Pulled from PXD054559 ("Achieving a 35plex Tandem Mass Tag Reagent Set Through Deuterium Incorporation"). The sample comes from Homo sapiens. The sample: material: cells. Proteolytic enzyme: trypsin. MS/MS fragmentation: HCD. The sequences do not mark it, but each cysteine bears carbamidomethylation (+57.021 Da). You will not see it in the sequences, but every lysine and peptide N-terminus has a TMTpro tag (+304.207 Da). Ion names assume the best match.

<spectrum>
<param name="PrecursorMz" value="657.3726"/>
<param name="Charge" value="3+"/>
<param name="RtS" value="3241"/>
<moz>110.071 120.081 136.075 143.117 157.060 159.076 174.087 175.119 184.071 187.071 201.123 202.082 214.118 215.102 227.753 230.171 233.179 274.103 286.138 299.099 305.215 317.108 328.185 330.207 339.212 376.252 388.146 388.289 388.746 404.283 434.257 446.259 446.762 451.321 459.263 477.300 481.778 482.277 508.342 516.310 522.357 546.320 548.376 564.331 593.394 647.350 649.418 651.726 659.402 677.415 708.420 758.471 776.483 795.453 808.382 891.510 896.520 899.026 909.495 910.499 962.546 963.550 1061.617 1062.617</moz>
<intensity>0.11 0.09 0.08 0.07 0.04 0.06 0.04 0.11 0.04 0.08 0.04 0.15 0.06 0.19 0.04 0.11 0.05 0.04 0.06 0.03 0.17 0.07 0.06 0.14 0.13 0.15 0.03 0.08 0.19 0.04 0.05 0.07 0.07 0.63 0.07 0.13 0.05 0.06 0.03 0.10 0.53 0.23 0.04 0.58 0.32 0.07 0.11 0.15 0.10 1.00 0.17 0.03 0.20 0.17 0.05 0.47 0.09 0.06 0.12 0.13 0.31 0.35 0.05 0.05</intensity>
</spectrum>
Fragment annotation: 451.321 (y1), 522.357 (y2), 593.394 (y3), 708.420 (y4), 795.453 (y5), 909.495 (y6), 647.350 (y10^2+), 376.252 (b1), 477.300 (b2), 564.331 (b3), 677.415 (b4), 776.483 (b5), 891.510 (b6), 962.546 (b7), 1061.617 (b8), 546.320 (b3-H2O), 659.402 (b4-H2O), 758.471 (b5-H2O), 649.418 (a4), 159.076 (DA-CO internal), 174.087 (NS-CO internal), 184.071 (NS-H2O internal), 187.071 (DA internal), 201.123 (SL internal), 202.082 (NS internal), 214.118 (VN internal), 215.102 (VD internal), 274.103 (SDA internal), 286.138 (VDA internal), 299.099 (NSD-H2O internal), 317.108 (NSD internal), 328.185 (LVD internal), 388.146 (NSDA internal), 305.215 (whole tag), 910.499 (y6 M+1), 963.550 (b7 M+1), 1062.617 (b8 M+1)
Putative IDs:
  ATSLVDAVNSDAAK [confident, 99%]
Formula: C72[13C]14H146N18[15N]4O29
Precursor error: -0.9 ppm
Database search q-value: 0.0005
Protein: Tyrosine-protein kinase ABL1 (ABL1, P00519)
Protein positions: 934-947
Protein's organism: Homo sapiens
Observed mass: 1969.096 Da